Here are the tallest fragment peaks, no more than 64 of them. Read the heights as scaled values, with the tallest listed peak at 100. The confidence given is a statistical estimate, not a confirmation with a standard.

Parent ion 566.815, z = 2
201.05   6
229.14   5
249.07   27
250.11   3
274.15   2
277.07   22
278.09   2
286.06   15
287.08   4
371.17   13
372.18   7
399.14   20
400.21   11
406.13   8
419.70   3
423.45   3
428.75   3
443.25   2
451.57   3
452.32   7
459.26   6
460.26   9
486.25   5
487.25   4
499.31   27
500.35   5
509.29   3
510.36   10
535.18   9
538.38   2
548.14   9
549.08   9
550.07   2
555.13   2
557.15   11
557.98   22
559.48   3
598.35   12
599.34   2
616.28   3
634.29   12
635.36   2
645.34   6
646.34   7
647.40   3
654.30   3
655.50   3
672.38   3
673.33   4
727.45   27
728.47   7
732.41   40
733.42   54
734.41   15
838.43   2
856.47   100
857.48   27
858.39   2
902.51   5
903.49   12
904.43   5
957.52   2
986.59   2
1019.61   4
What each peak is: 499.31 -> y5 | 598.35 -> y6 | 727.45 -> y7 | 856.47 -> y8 | 428.75 -> y8²⁺ | 1019.61 -> y9 | 510.36 -> y9²⁺ | 277.07 -> b2 | 406.13 -> b3 | 535.18 -> b4 | 634.29 -> b5 | 986.59 -> b9 | 838.43 -> y8-H2O | 616.28 -> b5-H2O | 249.07 -> a2 | 557.98 -> precursor-H2O²⁺ | 500.35 -> y5 iso1 | 599.34 -> y6 iso1 | 635.36 -> b5 iso1 | 728.47 -> y7 iso1 | 857.48 -> y8 iso1
Proposed peptides:
1. LYEEVPAALK	confident, 99%
PTMs: none; Molecular formula: C53H85N11O16; Calculated monoisotopic mass: 1131.6176 Da; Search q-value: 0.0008; Order taken from the database: P6-L9

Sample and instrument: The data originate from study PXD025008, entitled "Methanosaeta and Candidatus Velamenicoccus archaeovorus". Enzymatic digestion was performed using trypsin. These are CID spectra acquired on LTQ Orbitrap Velos. Fragment tolerance: 0.5 m/z.